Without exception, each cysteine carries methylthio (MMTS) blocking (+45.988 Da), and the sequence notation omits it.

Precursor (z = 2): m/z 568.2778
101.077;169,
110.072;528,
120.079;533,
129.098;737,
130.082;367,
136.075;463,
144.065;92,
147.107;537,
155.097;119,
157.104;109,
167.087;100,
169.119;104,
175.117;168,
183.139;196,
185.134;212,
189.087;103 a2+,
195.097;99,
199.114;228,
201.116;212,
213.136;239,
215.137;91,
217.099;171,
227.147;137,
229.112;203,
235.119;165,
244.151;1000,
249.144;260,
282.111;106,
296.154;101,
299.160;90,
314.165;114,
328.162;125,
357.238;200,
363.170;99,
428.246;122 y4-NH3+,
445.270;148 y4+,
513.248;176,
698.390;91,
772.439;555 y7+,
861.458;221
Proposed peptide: DTM[Oxidation]PMVNALK
ID confidence: 60%
Neutral mass: 1134.541 Da

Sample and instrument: Species: Campylobacter jejuni subsp. jejuni 81116. Recorded for this sample: strain: 81116; genome: CP000814; material: cells; extract: periplasmic proteins (osmotic shock, TCA precipitation); medium: BHI with 5% fetal bovine serum; time: 16-18 h; setting: microaerobic, 37 °C. The proteins underwent trypsin digestion. The mass spectrometer used for acquisition was Q Exactive.